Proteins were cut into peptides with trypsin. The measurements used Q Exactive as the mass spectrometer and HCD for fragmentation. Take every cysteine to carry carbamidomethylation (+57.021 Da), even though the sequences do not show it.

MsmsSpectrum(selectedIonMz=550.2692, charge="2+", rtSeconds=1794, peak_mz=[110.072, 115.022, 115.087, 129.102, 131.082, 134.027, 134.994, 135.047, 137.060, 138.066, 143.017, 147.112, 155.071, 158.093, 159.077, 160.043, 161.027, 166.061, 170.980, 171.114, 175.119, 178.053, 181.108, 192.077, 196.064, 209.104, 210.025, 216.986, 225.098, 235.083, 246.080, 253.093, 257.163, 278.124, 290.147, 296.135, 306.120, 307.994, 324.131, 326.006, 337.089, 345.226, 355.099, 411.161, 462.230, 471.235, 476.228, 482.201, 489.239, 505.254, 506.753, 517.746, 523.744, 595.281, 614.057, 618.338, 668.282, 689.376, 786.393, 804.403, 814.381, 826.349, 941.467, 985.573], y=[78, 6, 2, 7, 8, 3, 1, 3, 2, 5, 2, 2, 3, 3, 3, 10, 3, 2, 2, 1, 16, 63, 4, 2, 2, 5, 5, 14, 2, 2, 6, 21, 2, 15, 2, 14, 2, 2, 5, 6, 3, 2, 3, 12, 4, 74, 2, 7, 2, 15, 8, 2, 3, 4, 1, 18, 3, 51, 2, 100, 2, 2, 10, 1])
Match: SAHDALCAVR (high)
Elemental formula: C44H74N16O15S; Mass error: -0.2 ppm; Explained intensity: 73%; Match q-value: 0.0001; Measured neutral mass: 1098.524 Da
Marked peaks:
m/z 110.072: imm. H
m/z 131.082: a2
m/z 158.093: y1-NH3
m/z 159.077: b2
m/z 171.114: int(AV)
m/z 175.119: y1
m/z 181.108: int(AH-CO)
m/z 209.104: int(AH)
m/z 225.098: int(HD-CO)
m/z 253.093: int(HD)
m/z 257.163: y2-NH3
m/z 278.124: b3-H2O
m/z 296.135: b3
m/z 324.131: int(AHD)
m/z 345.226: y3
m/z 411.161: b4
m/z 462.230: y8-H2O 2+
m/z 471.235: y8 2+
m/z 482.201: b5
m/z 505.254: y4
m/z 506.753: y9 2+
m/z 595.281: b6
m/z 618.338: y5
m/z 689.376: y6
m/z 786.393: y7-H2O
m/z 804.403: y7
m/z 826.349: b8
m/z 941.467: y8